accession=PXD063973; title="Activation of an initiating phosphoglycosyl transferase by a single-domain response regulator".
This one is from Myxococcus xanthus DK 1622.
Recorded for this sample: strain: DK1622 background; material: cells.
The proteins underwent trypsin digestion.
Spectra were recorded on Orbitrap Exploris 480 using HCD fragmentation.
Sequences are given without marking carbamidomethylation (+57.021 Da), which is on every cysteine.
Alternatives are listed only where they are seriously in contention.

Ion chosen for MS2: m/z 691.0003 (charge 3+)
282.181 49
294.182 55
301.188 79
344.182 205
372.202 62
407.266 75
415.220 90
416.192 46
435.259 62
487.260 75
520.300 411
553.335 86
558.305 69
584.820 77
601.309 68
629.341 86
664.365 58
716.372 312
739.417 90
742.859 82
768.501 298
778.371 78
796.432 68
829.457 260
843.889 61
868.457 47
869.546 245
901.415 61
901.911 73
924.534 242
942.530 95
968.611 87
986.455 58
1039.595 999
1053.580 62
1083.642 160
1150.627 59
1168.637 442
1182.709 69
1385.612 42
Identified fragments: 1385.612 y11, 742.859 y12 2+ +V, 778.371 y13 2+ +A, 843.889 y14 2+ +M, 901.415 y15 2+ +D, 986.455 y17 2+ +GL, 901.911 y15 2+ 13C
Proposed peptide: VGLDMAVDDVDFKDFTQR, probable
Modifications: none; Molecular formula: C90H139N23O31S; Calculated mass: 2069.9728 Da; Backbone bonds with an ion: 6 of 17; Source protein: Putative zinc-finger domain-containing protein (MXAN_6758, Q1CXJ8); Protein's organism: Myxococcus xanthus; Observed mass: 2069.979 Da
Apparently also in the isolation window: LSVDVTPAIQVLK/2 at m/z 691.92, with 415.220 b4, 869.546 y8, 968.611 y9, 1083.642 y10, 1182.709 y11